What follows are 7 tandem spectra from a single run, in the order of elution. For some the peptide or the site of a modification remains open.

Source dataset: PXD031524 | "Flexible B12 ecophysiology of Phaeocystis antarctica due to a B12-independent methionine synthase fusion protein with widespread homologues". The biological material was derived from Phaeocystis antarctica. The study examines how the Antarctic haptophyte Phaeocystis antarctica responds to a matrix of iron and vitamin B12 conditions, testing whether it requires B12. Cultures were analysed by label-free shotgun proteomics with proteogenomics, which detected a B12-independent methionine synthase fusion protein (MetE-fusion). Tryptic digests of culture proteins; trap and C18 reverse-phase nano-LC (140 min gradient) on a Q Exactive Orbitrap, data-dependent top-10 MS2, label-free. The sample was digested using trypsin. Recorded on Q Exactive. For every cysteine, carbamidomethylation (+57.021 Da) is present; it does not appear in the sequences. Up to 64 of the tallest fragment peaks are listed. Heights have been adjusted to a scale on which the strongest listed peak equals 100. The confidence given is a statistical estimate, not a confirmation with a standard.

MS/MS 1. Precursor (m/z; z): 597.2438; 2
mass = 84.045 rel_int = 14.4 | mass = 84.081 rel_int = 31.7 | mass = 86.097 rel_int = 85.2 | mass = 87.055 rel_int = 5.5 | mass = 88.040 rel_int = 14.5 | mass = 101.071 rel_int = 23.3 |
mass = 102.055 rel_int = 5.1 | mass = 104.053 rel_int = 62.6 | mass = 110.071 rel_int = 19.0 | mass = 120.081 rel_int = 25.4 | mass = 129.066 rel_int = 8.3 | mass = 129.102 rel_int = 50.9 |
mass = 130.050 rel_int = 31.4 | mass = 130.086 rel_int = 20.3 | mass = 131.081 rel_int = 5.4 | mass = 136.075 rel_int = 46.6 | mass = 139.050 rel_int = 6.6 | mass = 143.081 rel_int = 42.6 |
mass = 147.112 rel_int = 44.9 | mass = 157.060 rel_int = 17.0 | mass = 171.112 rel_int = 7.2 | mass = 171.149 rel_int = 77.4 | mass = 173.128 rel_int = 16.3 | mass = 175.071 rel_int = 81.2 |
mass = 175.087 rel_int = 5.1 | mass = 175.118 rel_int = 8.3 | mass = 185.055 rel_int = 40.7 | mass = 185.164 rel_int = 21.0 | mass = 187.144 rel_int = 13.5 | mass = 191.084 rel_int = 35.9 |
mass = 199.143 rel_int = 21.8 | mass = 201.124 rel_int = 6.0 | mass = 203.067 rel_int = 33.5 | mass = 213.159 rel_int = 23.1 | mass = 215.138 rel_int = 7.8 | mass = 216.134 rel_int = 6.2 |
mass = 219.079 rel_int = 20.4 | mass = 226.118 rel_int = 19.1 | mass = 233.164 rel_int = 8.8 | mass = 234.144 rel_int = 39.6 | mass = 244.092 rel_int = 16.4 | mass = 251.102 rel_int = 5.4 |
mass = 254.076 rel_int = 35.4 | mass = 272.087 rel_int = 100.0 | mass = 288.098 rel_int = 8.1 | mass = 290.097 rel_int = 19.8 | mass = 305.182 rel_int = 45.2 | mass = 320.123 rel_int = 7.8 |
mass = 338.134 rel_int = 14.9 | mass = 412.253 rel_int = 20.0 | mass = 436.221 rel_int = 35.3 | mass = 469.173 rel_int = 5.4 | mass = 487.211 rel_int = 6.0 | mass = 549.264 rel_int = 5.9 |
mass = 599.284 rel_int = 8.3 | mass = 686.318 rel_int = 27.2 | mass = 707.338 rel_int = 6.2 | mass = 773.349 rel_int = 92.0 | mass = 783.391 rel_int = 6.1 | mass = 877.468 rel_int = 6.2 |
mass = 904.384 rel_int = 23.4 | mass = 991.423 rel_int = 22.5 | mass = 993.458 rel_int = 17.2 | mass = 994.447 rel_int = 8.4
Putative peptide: DSSMSSYMASK
Estimated probability: 99%
Theoretical neutral mass: 1192.4740 Da; Bonds covered: 9 of 10
Interpreted peaks:
- 84.081: Imm-K-NH3
- 88.040: a(1)
- 104.053: Imm-M
- 129.102: y(1)-H2O
- 130.086: y(1)-NH3
- 136.075: Imm-Y
- 147.112: y(1)
- 175.071: a(2)
- 185.055: b(2)-H2O
- 191.084: int(SM-CO)
- 203.067: b(2)
- 216.134: y(2)-H2O
- 219.079: int(SM)
- 234.144: y(2)
- 251.102: int(SY)
- 272.087: b(3)-H2O
- 290.097: b(3)
- 305.182: y(3)
- 320.123: int(SSY-H2O)
- 338.134: int(SSY)
- 436.221: y(4)
- 469.173: int(MSSY)
- 487.211: y(9)-H2O++
- 599.284: y(5)
- 686.318: y(6)
- 773.349: y(7)
- 904.384: y(8)
- 991.423: y(9)

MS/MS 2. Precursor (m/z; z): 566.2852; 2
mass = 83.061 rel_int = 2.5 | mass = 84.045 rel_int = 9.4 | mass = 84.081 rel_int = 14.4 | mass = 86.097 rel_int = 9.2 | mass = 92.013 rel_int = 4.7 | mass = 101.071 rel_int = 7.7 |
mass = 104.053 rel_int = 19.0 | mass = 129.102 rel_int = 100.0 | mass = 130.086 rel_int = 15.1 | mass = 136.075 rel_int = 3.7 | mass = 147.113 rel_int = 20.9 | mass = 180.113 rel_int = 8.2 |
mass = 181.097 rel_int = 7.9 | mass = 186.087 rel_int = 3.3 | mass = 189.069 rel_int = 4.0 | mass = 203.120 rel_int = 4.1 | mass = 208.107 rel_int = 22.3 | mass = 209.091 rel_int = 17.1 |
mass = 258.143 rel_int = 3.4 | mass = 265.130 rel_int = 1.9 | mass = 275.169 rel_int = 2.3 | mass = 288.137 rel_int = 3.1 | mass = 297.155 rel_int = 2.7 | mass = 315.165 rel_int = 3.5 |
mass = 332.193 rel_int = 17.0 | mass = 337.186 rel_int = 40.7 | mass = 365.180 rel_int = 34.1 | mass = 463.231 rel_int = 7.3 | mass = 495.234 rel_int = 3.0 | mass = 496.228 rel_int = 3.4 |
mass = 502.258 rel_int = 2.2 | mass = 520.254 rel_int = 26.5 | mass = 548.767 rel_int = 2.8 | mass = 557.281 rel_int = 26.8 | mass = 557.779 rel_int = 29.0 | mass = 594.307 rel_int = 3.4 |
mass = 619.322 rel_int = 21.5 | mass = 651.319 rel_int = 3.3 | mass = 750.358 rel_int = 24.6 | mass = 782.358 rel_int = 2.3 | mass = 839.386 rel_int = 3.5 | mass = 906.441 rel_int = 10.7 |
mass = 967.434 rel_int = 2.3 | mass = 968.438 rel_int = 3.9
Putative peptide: QPGVMVGMGQK
Estimated probability: 99%
Theoretical neutral mass: 1130.5576 Da; Bonds covered: 9 of 10; Source protein: Actin (PANT1444_LOCUS18605, A0A6T7U5C1); Organism: Phaeocystis antarctica
Interpreted peaks:
- 84.045: Imm-Q-NH3
- 84.081: Imm-K-NH3
- 101.071: a(1)
- 104.053: Imm-M
- 129.102: y(1)-H2O
- 130.086: y(1)-NH3
- 147.113: y(1)
- 186.087: int(GQ)
- 189.069: int(GM)
- 208.107: b(2)-H2O
- 209.091: b(2)-NH3
- 258.143: y(2)-NH3
- 265.130: b(3)-H2O
- 275.169: y(2)
- 288.137: int(GVM)
- 315.165: y(3)-NH3
- 332.193: y(3)
- 365.180: b(4)-NH3
- 463.231: y(4)
- 495.234: b(5)-H2O
- 496.228: b(5)-NH3
- 502.258: y(10)++
- 520.254: y(5)
- 557.281: p-H2O++
- 557.779: p-NH3++
- 594.307: b(6)-H2O
- 619.322: y(6)
- 651.319: b(7)-H2O
- 750.358: y(7)
- 782.358: b(8)-H2O
- 839.386: b(9)-H2O
- 906.441: y(9)
- 967.434: b(10)-H2O
- 968.438: b(10)-NH3

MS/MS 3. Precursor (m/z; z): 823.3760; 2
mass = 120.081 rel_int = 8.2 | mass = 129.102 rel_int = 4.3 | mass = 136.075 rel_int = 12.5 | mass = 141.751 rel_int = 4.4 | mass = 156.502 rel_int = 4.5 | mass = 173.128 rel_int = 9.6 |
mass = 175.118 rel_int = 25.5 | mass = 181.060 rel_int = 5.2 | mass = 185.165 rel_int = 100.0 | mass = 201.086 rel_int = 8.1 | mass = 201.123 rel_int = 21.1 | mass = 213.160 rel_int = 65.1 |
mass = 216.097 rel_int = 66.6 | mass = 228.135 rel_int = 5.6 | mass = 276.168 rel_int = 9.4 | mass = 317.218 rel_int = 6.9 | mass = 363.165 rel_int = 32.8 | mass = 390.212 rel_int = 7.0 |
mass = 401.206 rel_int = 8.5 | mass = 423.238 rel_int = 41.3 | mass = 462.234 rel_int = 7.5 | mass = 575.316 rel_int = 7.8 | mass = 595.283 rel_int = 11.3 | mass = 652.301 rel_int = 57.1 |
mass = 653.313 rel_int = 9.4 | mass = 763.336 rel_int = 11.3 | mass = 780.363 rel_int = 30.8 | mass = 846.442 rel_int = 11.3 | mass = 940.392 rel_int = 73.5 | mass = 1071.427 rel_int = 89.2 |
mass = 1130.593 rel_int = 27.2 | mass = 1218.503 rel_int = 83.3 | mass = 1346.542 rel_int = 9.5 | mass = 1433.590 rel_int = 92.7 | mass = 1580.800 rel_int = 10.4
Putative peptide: VISQFMCQGGDFTR
Estimated probability: 99%
Theoretical neutral mass: 1644.7388 Da; Bonds covered: 11 of 13; Source protein: Peptidyl-prolyl cis-trans isomerase (PANT1444_LOCUS21811, A0A7S0I674); Organism: Phaeocystis antarctica
Interpreted peaks:
- 120.081: Imm-F
- 173.128: int(IS-CO)
- 175.118: y(1)
- 185.165: a(2)
- 201.123: int(IS)
- 213.160: b(2)
- 216.097: int(SQ)
- 276.168: y(2)
- 363.165: int(SQF)
- 423.238: y(3)
- 575.316: b(5)
- 595.283: y(5)
- 652.301: y(6)
- 763.336: y(7)-NH3
- 780.363: y(7)
- 940.392: y(8)
- 1071.427: y(9)
- 1218.503: y(10)
- 1346.542: y(11)
- 1433.590: y(12)

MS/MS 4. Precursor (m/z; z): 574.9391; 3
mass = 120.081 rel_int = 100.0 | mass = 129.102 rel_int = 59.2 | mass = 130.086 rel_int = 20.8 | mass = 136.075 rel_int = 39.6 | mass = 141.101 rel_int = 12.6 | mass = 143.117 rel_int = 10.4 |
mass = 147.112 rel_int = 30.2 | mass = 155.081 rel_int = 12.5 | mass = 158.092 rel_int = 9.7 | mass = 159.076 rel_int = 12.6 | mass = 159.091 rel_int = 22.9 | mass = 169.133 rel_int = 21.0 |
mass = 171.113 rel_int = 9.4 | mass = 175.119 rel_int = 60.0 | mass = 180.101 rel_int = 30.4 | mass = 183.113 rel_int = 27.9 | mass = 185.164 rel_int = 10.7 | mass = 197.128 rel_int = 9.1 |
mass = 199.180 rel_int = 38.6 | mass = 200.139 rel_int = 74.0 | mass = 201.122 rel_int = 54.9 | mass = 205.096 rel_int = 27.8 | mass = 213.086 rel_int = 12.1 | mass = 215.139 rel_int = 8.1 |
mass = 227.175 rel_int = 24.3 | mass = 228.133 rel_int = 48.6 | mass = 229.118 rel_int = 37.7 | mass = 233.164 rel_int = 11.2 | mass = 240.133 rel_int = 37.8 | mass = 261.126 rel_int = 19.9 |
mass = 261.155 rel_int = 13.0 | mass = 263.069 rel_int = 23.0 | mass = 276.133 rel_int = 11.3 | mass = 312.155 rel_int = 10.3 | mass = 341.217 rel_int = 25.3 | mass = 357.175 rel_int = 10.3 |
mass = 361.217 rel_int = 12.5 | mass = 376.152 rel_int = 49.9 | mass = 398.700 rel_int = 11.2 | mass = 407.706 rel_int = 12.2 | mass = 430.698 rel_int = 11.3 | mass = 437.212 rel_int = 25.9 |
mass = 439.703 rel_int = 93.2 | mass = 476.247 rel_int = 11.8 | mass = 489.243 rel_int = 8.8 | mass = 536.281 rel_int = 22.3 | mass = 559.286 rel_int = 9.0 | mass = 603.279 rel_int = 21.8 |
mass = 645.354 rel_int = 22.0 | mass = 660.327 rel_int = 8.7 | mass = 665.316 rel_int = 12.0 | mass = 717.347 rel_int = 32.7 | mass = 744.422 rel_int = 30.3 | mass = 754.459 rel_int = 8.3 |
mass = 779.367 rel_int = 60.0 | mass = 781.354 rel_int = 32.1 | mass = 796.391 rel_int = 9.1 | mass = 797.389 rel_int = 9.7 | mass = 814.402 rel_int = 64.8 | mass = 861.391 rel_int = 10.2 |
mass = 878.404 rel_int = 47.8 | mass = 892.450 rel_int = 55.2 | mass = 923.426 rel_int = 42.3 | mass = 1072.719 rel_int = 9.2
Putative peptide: NILM[+15.9949]DLEPGTM[+15.9949]DSVR
Estimated probability: 99%
Theoretical neutral mass: 1721.7964 Da; Bonds covered: 8 of 14; Source protein: Tubulin beta chain (PANT1444_LOCUS3371, A0A7S0E3J5); Organism: Phaeocystis antarctica
Interpreted peaks:
- 158.092: y(1)-NH3
- 175.119: y(1)
- 200.139: a(2)
- 228.133: b(2)
- 341.217: b(3)
- 361.217: y(3)
- 376.152: int(LM[+15.9949]D)
- 407.706: y(8)-CH4SO++
- 430.698: y(8)-H2O++
- 439.703: y(8)++
- 476.247: y(4)
- 559.286: y(5)-CH4SO
- 603.279: b(5)
- 660.327: y(6)-CH4SO
- 717.347: y(7)-CH4SO
- 781.354: y(7)
- 814.402: y(8)-CH4SO
- 878.404: y(8)

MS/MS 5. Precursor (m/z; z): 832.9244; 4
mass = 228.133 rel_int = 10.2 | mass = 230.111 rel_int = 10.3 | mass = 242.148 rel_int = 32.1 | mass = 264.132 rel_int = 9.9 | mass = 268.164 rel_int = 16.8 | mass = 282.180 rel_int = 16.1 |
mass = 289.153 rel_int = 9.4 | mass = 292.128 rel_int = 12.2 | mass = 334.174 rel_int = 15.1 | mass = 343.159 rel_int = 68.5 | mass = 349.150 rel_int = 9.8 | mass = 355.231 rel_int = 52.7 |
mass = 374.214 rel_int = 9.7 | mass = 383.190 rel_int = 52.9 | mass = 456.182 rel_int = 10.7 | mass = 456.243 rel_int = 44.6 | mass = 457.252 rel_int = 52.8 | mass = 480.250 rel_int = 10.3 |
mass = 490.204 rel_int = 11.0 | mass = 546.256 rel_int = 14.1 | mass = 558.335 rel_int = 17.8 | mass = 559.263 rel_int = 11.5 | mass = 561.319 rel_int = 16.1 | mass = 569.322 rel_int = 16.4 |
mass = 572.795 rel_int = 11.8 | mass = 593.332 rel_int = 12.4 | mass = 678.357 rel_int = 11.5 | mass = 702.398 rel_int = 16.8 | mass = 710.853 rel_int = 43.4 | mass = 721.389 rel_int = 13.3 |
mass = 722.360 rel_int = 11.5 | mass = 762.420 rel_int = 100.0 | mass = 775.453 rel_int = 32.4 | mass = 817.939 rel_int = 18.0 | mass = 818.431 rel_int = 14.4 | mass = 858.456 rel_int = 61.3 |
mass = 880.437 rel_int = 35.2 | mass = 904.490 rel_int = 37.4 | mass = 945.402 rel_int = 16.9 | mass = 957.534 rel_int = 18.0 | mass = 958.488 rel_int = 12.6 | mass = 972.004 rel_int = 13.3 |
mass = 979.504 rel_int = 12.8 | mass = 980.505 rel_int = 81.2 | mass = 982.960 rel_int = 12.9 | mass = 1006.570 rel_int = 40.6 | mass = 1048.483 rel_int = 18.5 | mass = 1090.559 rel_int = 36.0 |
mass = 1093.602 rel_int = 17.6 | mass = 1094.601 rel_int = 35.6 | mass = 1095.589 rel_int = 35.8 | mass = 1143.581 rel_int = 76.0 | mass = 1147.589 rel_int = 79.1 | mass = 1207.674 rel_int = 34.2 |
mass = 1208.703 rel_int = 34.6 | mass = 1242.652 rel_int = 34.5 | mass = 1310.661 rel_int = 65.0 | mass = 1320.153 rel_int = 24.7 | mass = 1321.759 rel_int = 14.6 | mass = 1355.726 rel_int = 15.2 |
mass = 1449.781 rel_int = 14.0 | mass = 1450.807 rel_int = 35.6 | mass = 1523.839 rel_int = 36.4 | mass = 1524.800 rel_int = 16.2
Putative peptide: GIYPAVDPLDSTSTM[+15.9949]LQPAIVGEVHYAIAQR
Estimated probability: 90%
Theoretical neutral mass: 3327.6809 Da; Bonds covered: 10 of 30; Source protein: ATP synthase subunit beta (atpB, G9FI98); Organism: Phaeocystis antarctica
Interpreted peaks:
- 268.164: int(PAV)
- 282.180: int(PAI)
- 334.174: b(3)
- 374.214: y(3)
- 383.190: int(PAVD)
- 558.335: y(5)
- 593.332: int(PAVDPL)
- 721.389: y(6)
- 762.420: y(14)++
- 817.939: y(15)-NH3++
- 858.456: y(7)
- 957.534: y(8)
- 1143.581: y(10)
- 1242.652: y(11)
- 1355.726: y(12)
- 1523.839: y(14)

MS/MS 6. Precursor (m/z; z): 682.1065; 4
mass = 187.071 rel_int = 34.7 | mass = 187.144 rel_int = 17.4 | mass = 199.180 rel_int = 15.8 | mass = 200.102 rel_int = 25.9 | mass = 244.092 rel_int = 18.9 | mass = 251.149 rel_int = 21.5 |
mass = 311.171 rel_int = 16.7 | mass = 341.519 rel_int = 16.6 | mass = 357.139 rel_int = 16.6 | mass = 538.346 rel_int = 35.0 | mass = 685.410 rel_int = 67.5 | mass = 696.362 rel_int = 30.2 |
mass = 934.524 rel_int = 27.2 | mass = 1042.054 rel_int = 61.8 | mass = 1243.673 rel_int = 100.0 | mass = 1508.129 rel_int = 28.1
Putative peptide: GAASGEGLGNAFLSHISATDAIFHIIR
Estimated probability: 60%
Interpreted peaks:
- 187.071: int(GE)
- 200.102: b(3)
- 244.092: int(GEG)
- 251.149: int(HI)
- 538.346: y(4)
- 685.410: y(5)
- 1042.054: y(19)++
- 1243.673: y(11)

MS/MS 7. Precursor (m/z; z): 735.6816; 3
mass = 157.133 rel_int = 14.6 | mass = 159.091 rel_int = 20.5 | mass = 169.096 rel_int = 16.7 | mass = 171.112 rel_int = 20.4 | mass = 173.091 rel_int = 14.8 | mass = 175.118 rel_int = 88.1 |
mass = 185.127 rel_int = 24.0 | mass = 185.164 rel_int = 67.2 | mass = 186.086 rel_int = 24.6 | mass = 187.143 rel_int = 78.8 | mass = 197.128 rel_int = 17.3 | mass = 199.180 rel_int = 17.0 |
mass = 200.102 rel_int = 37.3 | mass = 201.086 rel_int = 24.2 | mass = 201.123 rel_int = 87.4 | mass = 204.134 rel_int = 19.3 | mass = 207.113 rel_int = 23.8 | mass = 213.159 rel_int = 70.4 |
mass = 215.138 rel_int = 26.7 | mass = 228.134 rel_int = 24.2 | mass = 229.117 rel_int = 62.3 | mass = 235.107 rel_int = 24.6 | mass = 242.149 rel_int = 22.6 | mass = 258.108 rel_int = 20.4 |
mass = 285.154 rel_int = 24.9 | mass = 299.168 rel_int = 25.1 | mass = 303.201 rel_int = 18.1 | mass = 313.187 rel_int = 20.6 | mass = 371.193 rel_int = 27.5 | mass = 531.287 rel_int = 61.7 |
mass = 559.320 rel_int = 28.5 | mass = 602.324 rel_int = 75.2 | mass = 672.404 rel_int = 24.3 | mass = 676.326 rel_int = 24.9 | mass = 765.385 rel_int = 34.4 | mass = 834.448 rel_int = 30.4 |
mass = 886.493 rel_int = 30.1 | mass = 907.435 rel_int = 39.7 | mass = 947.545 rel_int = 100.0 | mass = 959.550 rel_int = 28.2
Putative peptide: DLYANVVMSGGTTMYAGIADR
Estimated probability: 90%
Theoretical neutral mass: 2204.0242 Da; Bonds covered: 7 of 20; Source protein: Actin (PANT1444_LOCUS18605, A0A6T7U5C1); Organism: Phaeocystis antarctica
Interpreted peaks:
- 175.118: y(1)
- 201.123: a(2)
- 229.117: b(2)
- 242.149: int(AGI)
- 285.154: int(ANV)
- 313.187: int(NVV)
- 531.287: y(5)
- 602.324: y(6)
- 676.326: b(6)
- 765.385: y(7)
- 907.435: y(18)++